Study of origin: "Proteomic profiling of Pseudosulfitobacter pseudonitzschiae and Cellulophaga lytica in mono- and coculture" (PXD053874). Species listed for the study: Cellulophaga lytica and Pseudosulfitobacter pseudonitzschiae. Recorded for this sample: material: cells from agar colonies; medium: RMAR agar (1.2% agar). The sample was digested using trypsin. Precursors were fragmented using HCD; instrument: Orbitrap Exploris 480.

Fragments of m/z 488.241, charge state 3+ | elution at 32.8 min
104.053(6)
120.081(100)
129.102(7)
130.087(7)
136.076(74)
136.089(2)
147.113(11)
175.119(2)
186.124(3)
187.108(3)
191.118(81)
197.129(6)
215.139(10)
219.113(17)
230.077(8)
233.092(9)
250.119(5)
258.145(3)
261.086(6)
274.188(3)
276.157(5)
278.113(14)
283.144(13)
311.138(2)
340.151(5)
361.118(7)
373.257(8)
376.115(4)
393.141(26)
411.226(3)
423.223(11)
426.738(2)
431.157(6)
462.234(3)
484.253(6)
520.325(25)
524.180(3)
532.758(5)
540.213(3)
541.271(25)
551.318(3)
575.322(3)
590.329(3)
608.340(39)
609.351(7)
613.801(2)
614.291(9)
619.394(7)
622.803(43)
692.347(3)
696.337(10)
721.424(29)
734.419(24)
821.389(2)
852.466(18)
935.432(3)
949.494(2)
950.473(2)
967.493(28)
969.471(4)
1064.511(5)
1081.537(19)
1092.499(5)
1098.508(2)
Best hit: AFYNDMLGKFEK - confident
Formula: C68H99N15O19S; Share of listed intensity explained: 81%; Cleavages seen: 11 of 11; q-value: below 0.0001; From protein: ornithine aminotransferase (Celly_0230, F0RH27); Residues: 83-94; Species: Cellulophaga lytica; Neutral mass: 1461.701 Da; Order not shown by the fragments: none
Fragment ions:
  104.053 imm M
  120.081 imm F
  129.102 y(1)-H2O
  130.087 y(1)-NH3
  136.076 imm Y
  147.113 y(1)
  186.124 int(GK)
  191.118 a(2)
  219.113 b(2)
  230.077 int(ND)
  250.119 int(YN-CO)
  258.145 y(2)-H2O
  276.157 y(2)
  278.113 int(YN)
  283.144 int(FY-CO)
  311.138 int(FY)
  361.118 int(NDM)
  393.141 int(YND)
  423.223 y(3)
  426.738 y(7)^2
  462.234 int(GKFE)
  484.253 y(8)^2
  524.180 int(YNDM)
  532.758 y(9)-NH3^2
  540.213 int(FYND)
  541.271 y(9)^2
  551.318 y(4)
  590.329 y(5)-H2O
  608.340 y(5)
  613.801 y(10)-H2O^2
  614.291 y(10)-NH3^2
  622.803 y(10)^2
  696.337 y(11)^2
  721.424 y(6)
  852.466 y(7)
  950.473 y(8)-NH3
  967.493 y(8)
  1064.511 y(9)-NH3
  1081.537 y(9)
Likely interfering peptide: EIDVFVVR, charge 2, m/z 488.78; its peaks: y(1) 175.119, y(2) 274.188, y(3) 373.257, y(4) 520.325, y(5) 619.394, y(6) 734.419